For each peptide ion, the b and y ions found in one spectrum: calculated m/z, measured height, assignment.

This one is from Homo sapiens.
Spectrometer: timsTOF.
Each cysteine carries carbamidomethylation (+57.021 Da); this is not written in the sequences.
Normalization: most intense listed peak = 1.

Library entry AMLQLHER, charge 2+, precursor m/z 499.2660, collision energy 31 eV
304.16[0.398] (y2)
441.22[0.617] (y3)
444.23[0.459] (b4)
554.30[1.000] (y4)
682.36[0.308] (y5)
795.45[0.466] (y6)
926.49[0.714] (y7)

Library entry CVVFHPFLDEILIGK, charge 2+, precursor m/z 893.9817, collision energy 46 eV
317.22[1.000] (y3)
359.17[0.503] (b3)
430.30[0.476] (y4)
506.24[0.354] (b4)
543.39[0.326] (y5)
643.30[0.401] (b5)
672.43[1.000] (y6)
787.46[0.680] (y7)
900.54[0.306] (y8)
1000.51[0.306] (b8)
1047.61[0.388] (y9)
1115.53[0.245] (b9)
1144.66[0.742] (y10)
1244.58[0.442] (b10)
1281.72[0.136] (y11)
1357.66[0.490] (b11)
1527.86[0.129] (y13)

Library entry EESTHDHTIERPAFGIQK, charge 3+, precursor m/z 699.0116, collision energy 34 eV
584.23[0.631] (b5)
668.30[0.883] (b11++)
698.89[1.000] (y12++)
699.26[0.437] (b6)
752.34[0.718] (b13++)
756.40[0.592] (y13++)
760.44[0.359] (y7)
824.93[0.952] (y14++)
836.32[0.330] (b7)
854.39[0.854] (b15++)
910.93[0.718] (b16++)
918.97[0.689] (y16++)
974.96[0.787] (b17++)
1158.66[0.243] (y10)
1335.59[0.515] (b11)

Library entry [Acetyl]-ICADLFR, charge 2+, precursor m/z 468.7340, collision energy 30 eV
316.13[0.156] (b2)
322.19[0.439] (y2)
387.17[0.382] (b3)
550.30[1.000] (y4)
615.28[0.261] (b5)

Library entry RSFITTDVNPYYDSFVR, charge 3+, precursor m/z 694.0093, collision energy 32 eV
421.26[0.193] (y3)
504.29[0.249] (b4)
517.77[0.411] (b9++)
523.75[1.000] (y8++)
623.31[0.518] (y5)
706.39[0.213] (b6)
786.38[0.269] (y6)
821.42[0.234] (b7)
920.48[0.213] (b8)
949.44[0.091] (y7)
1034.53[0.442] (b9)
1046.49[0.310] (y8)
1160.54[0.254] (y9)

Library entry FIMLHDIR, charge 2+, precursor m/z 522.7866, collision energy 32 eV
261.16[0.290] (b2)
288.20[0.616] (y2)
392.20[0.406] (b3)
403.23[0.674] (y3)
540.29[0.884] (y4)
653.37[1.000] (y5)
757.37[0.348] (b6)
784.41[0.616] (y6)
897.50[0.370] (y7)

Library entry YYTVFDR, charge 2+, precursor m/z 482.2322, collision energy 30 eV
290.15[0.333] (y2)
327.13[0.365] (b2)
428.18[0.360] (b3)
437.21[0.823] (y3)
536.28[0.570] (y4)
637.33[1.000] (y5)
800.39[0.624] (y6)

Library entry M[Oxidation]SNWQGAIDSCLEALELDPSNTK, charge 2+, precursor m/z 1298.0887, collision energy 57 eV
235.07[0.409] (b2)
535.20[0.346] (b4)
546.29[0.504] (y5)
661.32[1.000] (y6)
663.26[0.425] (b5)
720.28[0.386] (b6)
903.44[0.929] (y8)
904.40[0.244] (b8)
1016.53[0.543] (y9)
1087.56[0.551] (y10)

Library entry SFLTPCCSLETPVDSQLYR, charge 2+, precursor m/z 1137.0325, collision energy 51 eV
348.19[1.000] (b3)
449.24[0.775] (b4)
666.36[0.913] (y5)
781.38[0.275] (y6)
866.35[0.625] (b7)
977.51[0.125] (y8)
1066.47[0.112] (b9)
1078.55[0.650] (y9)
1195.51[0.712] (b10)
1207.60[0.850] (y10)
1296.56[0.612] (b11)

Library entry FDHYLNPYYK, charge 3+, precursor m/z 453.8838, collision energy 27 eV
310.18[1.000] (y2)
400.16[0.472] (b3)
473.24[0.504] (y3)
563.22[0.320] (b4)
570.29[0.912] (y4)
676.31[0.256] (b5)
790.35[0.352] (b6)
960.48[0.144] (y7)

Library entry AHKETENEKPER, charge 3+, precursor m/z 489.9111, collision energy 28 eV
401.21[0.694] (y3)
466.24[0.597] (b4)
529.31[1.000] (y4)
939.42[0.347] (b8)
1002.49[1.000] (y8)

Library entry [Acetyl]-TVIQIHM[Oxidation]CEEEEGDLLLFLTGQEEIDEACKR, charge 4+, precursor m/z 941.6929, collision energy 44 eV
463.24[0.530] (y3)
484.28[1.000] (b4)
510.74[0.624] (y8++)
663.32[0.803] (y5)
667.80[0.367] (y11++)
718.33[0.803] (y12++)
774.87[0.641] (y13++)
778.35[0.444] (y6)
779.33[0.316] (b12++)
848.40[0.607] (y14++)
891.44[0.547] (y7)
904.95[0.154] (y15++)
961.49[0.564] (y16++)
1018.03[0.675] (y17++)
1020.48[0.487] (y8)
1075.54[0.649] (y18++)
1104.05[0.880] (y19++)
1149.52[0.393] (y9)

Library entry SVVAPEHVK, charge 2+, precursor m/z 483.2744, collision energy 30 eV
187.11[0.166] (b2)
286.18[0.265] (b3)
383.24[0.384] (y3)
512.28[0.162] (y4)
609.34[1.000] (y5)
680.37[0.801] (y6)
720.37[0.142] (b7)
779.44[0.656] (y7)
878.51[0.149] (y8)